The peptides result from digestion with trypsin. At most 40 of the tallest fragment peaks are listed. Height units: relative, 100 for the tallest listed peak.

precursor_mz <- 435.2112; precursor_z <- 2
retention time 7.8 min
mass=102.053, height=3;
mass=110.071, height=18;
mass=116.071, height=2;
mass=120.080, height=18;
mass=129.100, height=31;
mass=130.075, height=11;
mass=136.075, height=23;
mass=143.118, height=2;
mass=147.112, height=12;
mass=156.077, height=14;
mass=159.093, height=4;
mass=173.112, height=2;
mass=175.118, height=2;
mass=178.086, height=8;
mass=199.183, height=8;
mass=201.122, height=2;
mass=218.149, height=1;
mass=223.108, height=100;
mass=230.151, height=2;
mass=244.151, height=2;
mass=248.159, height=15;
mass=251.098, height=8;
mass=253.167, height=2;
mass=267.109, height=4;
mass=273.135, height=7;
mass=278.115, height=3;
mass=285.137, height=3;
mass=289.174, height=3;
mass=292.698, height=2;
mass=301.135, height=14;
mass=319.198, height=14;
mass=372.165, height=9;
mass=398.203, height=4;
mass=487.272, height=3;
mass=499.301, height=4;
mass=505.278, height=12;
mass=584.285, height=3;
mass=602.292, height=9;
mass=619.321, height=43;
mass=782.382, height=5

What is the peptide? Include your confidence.
SYNWATK - 99%

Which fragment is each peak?
y1+ = 147.112 | y2+ = 248.159 | y3+ = 319.198 | y4+ = 505.278 | y5+ = 619.321 | y6+ = 782.382 | b2+ = 251.098 | y2-H2O+ = 230.151 | y4-H2O+ = 487.272 | y5-NH3+ = 602.292 | a2+ = 223.108 | int. YN = 278.115 | int. NWA = 372.165 | imm(Y) = 136.075 | imm(W) = 159.093

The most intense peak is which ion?
The peak at m/z 223.108 is assigned to a2+, which represents the first 2 residues (SY), charge 1+, minus CO.

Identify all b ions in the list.
b2.

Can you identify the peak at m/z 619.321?
Peak at m/z 619.321, assigned y5+: the last 5 residues (NWATK), charge 1+.